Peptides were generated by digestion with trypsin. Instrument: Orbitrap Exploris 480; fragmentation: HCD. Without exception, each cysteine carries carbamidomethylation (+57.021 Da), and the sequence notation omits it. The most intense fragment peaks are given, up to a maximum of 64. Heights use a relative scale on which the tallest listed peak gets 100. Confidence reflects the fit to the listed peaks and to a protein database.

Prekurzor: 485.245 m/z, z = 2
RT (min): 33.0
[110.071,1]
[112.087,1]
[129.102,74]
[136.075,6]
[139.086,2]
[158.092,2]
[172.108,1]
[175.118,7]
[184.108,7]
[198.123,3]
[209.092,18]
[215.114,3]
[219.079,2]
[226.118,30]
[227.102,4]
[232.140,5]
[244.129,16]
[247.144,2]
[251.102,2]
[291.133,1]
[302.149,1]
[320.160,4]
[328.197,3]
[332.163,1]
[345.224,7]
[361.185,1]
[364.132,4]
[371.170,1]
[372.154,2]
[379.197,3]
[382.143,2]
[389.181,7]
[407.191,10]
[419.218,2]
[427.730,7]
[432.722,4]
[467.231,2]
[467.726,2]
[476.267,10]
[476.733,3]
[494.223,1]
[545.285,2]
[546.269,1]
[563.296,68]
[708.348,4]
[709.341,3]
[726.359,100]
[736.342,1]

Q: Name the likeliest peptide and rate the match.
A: DKYSMIGR
Confidence in the match: 0.99
Alternatives: none close

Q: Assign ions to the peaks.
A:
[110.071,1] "n/a"
[112.087,1] "immonium R-NH3"
[129.102,74] "n/a"
[136.075,6] "immonium Y"
[139.086,2] "n/a"
[158.092,2] "y(1)-NH3+"
[172.108,1] "n/a"
[175.118,7] "y(1)+"
[184.108,7] "n/a"
[198.123,3] "n/a"
[209.092,18] "n/a"
[215.114,3] "y(2)-NH3+"
[219.079,2] "internal SM"
[226.118,30] "b(2)-H2O+"
[227.102,4] "b(2)-NH3+"
[232.140,5] "y(2)+"
[244.129,16] "b(2)+"
[247.144,2] "n/a"
[251.102,2] "internal YS"
[291.133,1] "n/a"
[302.149,1] "n/a"
[320.160,4] "n/a"
[328.197,3] "y(3)-NH3+"
[332.163,1] "internal SMI"
[345.224,7] "y(3)+"
[361.185,1] "n/a"
[364.132,4] "internal YSM-H2O"
[371.170,1] "n/a"
[372.154,2] "n/a"
[379.197,3] "a(3)+"
[382.143,2] "internal YSM"
[389.181,7] "b(3)-H2O+"
[407.191,10] "b(3)+"
[419.218,2] "y(7)-NH3++"
[427.730,7] "y(7)++"
[432.722,4] "n/a"
[467.231,2] "n/a"
[467.726,2] "n/a"
[476.267,10] "y(4)+"
[476.733,3] "precursor-NH3++"
[494.223,1] "b(4)+"
[545.285,2] "y(5)-H2O+"
[546.269,1] "y(5)-NH3+"
[563.296,68] "y(5)+"
[708.348,4] "y(6)-H2O+"
[709.341,3] "n/a"
[726.359,100] "y(6)+"
[736.342,1] "n/a"

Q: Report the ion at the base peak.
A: Identity of m/z 726.359: y(6)+ - the last 6 residues (YSMIGR), charge 1+.